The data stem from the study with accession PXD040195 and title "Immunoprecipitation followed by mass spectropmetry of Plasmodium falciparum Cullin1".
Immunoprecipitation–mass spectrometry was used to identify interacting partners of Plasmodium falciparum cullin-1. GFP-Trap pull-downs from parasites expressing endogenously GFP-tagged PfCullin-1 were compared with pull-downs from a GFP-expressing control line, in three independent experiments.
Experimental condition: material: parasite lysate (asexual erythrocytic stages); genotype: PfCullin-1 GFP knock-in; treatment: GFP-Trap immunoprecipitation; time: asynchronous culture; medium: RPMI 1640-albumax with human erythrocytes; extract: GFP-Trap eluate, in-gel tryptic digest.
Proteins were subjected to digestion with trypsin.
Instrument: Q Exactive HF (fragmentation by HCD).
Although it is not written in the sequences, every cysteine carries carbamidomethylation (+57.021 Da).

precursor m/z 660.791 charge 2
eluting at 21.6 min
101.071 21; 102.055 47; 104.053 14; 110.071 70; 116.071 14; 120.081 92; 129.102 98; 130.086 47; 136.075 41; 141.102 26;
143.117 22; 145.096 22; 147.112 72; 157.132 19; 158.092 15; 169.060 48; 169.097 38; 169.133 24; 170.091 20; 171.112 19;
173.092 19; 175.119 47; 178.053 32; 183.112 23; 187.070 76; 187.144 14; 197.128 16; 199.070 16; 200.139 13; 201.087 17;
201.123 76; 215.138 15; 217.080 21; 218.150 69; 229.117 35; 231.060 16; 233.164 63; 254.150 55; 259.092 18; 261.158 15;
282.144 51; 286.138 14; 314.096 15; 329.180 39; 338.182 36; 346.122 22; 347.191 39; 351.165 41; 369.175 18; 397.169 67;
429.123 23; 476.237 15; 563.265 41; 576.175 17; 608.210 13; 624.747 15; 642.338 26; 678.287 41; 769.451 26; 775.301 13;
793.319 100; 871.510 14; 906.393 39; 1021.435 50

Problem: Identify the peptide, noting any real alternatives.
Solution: EGLDIDDSEEAK [99%]

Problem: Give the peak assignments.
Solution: a1+ 102.055, y1-H2O+ 129.102, y1-NH3+ 130.086, int. GL-CO 143.117, y1+ 147.112, b2-H2O+ 169.060, int. GL 171.112, int. EA-CO 173.092, b2+ 187.070, int. SE-H2O 199.070, y2-H2O+ 200.139, int. EA 201.087, y2-NH3+ 201.123, int. SE 217.080, y2+ 218.150, int. LD 229.117, int. DD 231.060, int. EE 259.092, b3-H2O+ 282.144, int. GLD 286.138, y3-H2O+ 329.180, int. SEE 346.122, y3+ 347.191, y7++ 397.169, y4+ 476.237, y5+ 563.265, y6+ 678.287, y7-H2O+ 775.301, y7+ 793.319, y8+ 906.393, y9+ 1021.435